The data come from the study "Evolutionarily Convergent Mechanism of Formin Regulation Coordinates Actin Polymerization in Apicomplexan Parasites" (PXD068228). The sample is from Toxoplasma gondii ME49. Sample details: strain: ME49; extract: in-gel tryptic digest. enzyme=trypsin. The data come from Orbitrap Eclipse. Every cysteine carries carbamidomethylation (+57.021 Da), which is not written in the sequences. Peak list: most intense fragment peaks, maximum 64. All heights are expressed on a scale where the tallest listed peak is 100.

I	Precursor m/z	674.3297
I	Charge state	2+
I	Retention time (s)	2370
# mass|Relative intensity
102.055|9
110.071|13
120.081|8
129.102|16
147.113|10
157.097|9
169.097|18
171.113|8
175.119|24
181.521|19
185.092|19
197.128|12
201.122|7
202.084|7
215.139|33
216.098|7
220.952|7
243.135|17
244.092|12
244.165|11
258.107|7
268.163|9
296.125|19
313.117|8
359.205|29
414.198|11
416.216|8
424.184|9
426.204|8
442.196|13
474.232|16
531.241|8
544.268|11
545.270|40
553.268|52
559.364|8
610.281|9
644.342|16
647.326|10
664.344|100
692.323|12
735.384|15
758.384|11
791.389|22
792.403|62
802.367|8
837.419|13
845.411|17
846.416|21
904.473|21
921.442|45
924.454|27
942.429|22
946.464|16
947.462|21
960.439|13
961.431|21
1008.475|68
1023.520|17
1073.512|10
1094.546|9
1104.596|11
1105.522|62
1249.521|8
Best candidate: LEPSEGAPASFSR (prob. 99%)
PTMs: none | Elemental formula: C58H90N16O21 | Explained intensity: 47% | Backbone bonds with an ion: 7 of 12 | Observed mass: 1346.645 Da
Peak identities:
| m/z | ion |
|---|---|
| 102.055 | Imm-E |
| 120.081 | Imm-F |
| 157.097 | PS-CO internal |
| 169.097 | AP internal |
| 175.119 | y1 |
| 185.092 | PS internal |
| 215.139 | a2 |
| 243.135 | b2 |
| 258.107 | EGA internal |
| 442.196 | PSEGA internal |
| 544.268 | y11-H2O²⁺ |
| 553.268 | y11²⁺ |
| 664.344 | y6 |
| 735.384 | y7 |
| 792.403 | y8 |
| 921.442 | y9 |
| 1008.475 | y10 |
| 1105.522 | y11 |